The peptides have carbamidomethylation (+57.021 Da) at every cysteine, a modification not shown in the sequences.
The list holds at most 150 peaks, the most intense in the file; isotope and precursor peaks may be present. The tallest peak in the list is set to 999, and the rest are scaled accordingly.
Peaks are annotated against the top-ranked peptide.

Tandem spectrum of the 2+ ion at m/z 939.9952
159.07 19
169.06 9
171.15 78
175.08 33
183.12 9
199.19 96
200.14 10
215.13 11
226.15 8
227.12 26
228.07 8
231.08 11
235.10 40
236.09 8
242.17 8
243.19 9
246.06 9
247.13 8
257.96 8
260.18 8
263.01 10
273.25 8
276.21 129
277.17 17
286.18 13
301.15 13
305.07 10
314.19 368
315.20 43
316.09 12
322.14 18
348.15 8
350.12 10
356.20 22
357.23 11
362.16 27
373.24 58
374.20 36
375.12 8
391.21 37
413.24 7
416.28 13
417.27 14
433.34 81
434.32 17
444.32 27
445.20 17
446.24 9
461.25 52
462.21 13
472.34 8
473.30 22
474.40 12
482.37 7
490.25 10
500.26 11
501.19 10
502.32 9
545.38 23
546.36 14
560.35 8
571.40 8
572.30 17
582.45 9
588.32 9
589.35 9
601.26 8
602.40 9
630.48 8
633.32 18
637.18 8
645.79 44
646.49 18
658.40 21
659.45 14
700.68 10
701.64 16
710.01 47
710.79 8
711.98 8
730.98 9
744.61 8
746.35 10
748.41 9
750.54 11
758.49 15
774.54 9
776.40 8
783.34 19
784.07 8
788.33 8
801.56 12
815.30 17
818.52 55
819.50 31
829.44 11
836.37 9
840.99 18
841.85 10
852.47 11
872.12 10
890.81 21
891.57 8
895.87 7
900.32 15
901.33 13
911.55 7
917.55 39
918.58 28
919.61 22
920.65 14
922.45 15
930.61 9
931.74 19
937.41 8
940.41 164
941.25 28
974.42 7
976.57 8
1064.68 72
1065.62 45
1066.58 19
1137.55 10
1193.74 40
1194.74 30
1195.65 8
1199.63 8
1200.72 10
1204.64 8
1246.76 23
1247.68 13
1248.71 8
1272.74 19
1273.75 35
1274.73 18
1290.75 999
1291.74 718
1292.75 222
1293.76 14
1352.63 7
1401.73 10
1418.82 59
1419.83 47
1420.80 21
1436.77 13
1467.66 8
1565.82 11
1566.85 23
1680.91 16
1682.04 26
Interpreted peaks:
y1 +R 175.08
y2 +T 276.21
y3 +P 373.24
y4 +A 444.32
y5 +T 545.38
y7 +CL 818.52
y8 +V 917.55
y9 +F 1064.68
y11 +PE 1290.75
y11^2+ 645.79
y15^2+ 890.81
b2 +VV 199.19
b3 +D 314.19
b4 +F 461.25
y3-NH3 356.20
y11-NH3 1273.75
a2 171.15
a4 433.34
b4 iso1 462.21
y7 iso1 819.50
y8 iso1 918.58
y9 iso1 1065.62
y11-NH3 iso1 1274.73
y11 iso1 1291.74
Likeliest peptide: VVDFKPEFVCLTAPTR
Estimated probability: 99%
Runners-up: n/a
Modified residues: only the fixed ones
Chemical formula: C86H135N21O24S
Calculated mass: 1877.9710 Da
Explained intensity: 59%
Protein's organism: Trypanosoma brucei

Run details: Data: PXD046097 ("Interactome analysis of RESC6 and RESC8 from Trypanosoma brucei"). Species: Trypanosoma brucei. Conditions of this sample: strain: procyclic form 29-13; material: mitochondrial extract; extract: streptavidin pulldown of biotinylated proteins; genotype: RESC8-TurboID, RESC14 RNAi. Digestion enzyme: trypsin. MS instrument: Orbitrap Fusion Lumos | fragmentation: HCD. Low-resolution MS/MS; allow 0.5 m/z on fragment masses.